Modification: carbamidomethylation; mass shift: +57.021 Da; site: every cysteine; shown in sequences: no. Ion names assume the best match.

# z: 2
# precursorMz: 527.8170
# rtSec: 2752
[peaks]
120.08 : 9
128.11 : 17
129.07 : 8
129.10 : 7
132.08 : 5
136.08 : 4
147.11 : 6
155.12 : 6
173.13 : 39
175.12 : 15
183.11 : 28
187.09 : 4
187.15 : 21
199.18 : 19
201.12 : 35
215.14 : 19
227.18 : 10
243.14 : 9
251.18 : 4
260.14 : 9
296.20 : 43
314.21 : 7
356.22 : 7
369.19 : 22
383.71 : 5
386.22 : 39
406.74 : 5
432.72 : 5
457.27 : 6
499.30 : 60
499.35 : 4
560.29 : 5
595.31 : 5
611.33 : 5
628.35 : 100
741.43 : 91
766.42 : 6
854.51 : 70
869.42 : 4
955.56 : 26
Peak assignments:
a2: 173.13
y1: 175.12
b2-H2O: 183.11
int(TL-CO): 187.15
int(LL-CO): 199.18
b2: 201.12
int(TL): 215.14
int(LL): 227.18
int(LE): 243.14
b3-H2O: 296.20
b3: 314.21
int(LLE): 356.22
y3-NH3: 369.19
y3: 386.22
int(TLLE): 457.27
y4: 499.30
y5: 628.35
y6: 741.43
y7: 854.51
y8: 955.56
Proposed sequence: VTLLELPNR, probability 0.99
PTMs: none
Calculated mass: 1053.6182 Da
Precursor error: +1.1 ppm
Intensity explained: 84%
Backbone bonds with an ion: 7 of 8
Source protein: Eukaryotic translation initiation factor 3 subunit B (LOC113494682, A0A7E5VL21)
Organism: Trichoplusia ni

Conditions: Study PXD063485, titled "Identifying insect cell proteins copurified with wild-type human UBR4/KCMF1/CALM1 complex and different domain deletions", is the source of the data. Organism of origin: Trichoplusia ni. Sample details: strain: High Five cells; material: purified recombinant human UBR4/KCMF1/CALM1 complex with copurified insect proteins; extract: HisTrap affinity and size-exclusion purification. Protein digestion was performed with trypsin. Fragmentation was carried out by HCD, with Orbitrap Exploris 480 as the instrument.